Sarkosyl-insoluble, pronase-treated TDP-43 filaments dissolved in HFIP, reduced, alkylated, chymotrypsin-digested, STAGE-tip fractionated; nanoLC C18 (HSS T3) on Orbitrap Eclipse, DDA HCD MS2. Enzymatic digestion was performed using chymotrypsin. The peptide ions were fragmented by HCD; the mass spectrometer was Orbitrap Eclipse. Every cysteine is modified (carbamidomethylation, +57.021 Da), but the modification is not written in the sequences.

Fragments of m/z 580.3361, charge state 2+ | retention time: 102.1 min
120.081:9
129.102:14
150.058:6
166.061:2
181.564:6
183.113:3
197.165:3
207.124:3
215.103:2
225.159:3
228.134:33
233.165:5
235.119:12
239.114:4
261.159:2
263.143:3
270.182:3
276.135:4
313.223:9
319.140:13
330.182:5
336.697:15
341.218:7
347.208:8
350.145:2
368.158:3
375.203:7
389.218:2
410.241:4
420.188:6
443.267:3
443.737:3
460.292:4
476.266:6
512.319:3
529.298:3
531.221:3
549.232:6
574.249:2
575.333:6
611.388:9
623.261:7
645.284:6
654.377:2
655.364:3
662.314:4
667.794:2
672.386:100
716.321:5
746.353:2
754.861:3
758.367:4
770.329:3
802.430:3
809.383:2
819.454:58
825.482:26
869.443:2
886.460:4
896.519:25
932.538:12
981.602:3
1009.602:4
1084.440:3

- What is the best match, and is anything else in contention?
  AGVIFPVGRLM - highly likely

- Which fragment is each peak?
  imm F	120.08
y1	150.06
b3	228.13
internal IF-28	233.17
internal IF	261.16
y2	263.14
internal GVI	270.18
a4	313.22
y6^2	336.70
b4	341.22
y4	476.27
y5	575.33
y6-17	655.36
y6	672.39
y7-17	802.43
y7	819.45
y8	932.54